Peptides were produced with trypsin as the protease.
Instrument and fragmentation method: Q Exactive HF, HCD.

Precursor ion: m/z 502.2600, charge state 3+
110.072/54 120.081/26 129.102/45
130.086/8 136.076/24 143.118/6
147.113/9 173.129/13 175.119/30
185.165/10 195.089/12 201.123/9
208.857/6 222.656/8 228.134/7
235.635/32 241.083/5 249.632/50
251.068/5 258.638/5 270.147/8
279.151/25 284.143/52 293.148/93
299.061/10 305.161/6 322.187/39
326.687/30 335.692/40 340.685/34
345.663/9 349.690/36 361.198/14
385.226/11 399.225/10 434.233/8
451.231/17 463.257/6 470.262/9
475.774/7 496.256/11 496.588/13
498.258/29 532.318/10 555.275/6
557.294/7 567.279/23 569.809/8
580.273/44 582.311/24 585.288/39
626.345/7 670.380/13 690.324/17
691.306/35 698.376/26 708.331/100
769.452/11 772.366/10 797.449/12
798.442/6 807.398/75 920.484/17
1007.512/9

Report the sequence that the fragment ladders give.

Neutral precursor mass: 1503.758 Da, from m/z 502.2600 at charge 3+.

y ladder as read from the C-terminus, with water plus a proton (19.018) as the base:
y1 175.119: +156.101 = R
y2 322.187: +147.068 = F
y3 451.231: +129.044 = E
y4 580.273: +129.042 = E
y5 708.331: +128.058 = Q
y6 807.398: +99.067 = V
y7 920.484: +113.086 = L/I
y8 1007.512: +87.028 = S
Beyond the last y ion, up to the whole peptide (MH+): 497.25 = residues left unassigned

The b series goes from the N-terminus, and its starting value is a proton (1.007):
b? 361.198: +360.191 = residues left unassigned
b? 498.258: +137.060 = H
b? 585.288: +87.030 = S
b? 698.376: +113.088 = L/I
b? 797.449: +99.073 = V

Together the steps give [360.191]HSLVQEEFR, with each open stretch written as its mass. L = Leu or Ile.

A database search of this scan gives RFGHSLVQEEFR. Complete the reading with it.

RFG weighs 360.191, for the gap of 360.191.
Calculated mass 1503.758 Da; observed 1503.758 Da.

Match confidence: near certain, 99%
Labelled peaks: 175.119 is y1, 322.187 is y2, 451.231 is y3, 580.273 is y4, 708.331 is y5, 807.398 is y6, 920.484 is y7, 1007.512 is y8, 361.198 is b3, 498.258 is b4, 249.632 is b4^2, 585.288 is b5, 293.148 is b5^2, 698.376 is b6, 349.690 is b6^2, 797.449 is b7, 399.225 is b7^2, 463.257 is b8^2, 305.161 is y2-17, 690.324 is y5-18, 691.306 is y5-17, 345.663 is y5-18^2, 567.279 is b5-18, 284.143 is b5-18^2, 340.685 is b6-18^2, 470.262 is a4, 557.294 is a5, 670.380 is a6, 769.452 is a7, 496.256 is parent-18^3, 496.588 is parent-17^3, 173.129 is internal-SL-28, 195.089 is internal-GH, 201.123 is internal-SL, 228.134 is internal-VQ, 110.072 is immonium H, 120.081 is immonium F